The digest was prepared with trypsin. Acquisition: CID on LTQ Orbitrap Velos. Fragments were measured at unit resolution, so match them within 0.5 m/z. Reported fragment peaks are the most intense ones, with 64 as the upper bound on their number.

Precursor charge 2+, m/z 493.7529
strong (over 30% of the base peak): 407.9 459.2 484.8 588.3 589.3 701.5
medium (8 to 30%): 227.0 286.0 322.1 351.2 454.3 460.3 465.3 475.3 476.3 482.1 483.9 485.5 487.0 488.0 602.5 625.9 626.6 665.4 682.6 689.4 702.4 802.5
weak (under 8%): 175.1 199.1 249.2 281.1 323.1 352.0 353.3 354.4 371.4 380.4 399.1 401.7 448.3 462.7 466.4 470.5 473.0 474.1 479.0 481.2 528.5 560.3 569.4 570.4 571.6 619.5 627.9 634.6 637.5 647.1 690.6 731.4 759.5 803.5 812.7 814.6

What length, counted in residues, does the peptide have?
Peptide length = 8 residues.

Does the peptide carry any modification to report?
Nope.

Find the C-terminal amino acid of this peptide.
It is arginine (R).

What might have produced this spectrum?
{"GDLLEHFR": 0.99}

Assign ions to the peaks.
y1 at 175.1; y2 at 322.1; y3 at 459.2; y4 at 588.3; y5 at 701.5; y5 2+ at 351.2; y6 2+ at 407.9; y7 2+ at 465.3; b3 at 286.0; b5 at 528.5; b6 at 665.4; precursor-H2O 2+ at 484.8; y3 isotope at 460.3; y4 isotope at 589.3; y5 isotope at 702.4

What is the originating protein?
Zinc finger protein ZFPM1 (ZFPM1, Q8IX07), residues 867 to 874.

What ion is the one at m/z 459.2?
The ion y3 accounts for m/z 459.2: the last 3 residues (HFR), charge 1+.

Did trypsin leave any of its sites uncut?
No.

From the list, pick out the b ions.
b3, b5 and b6.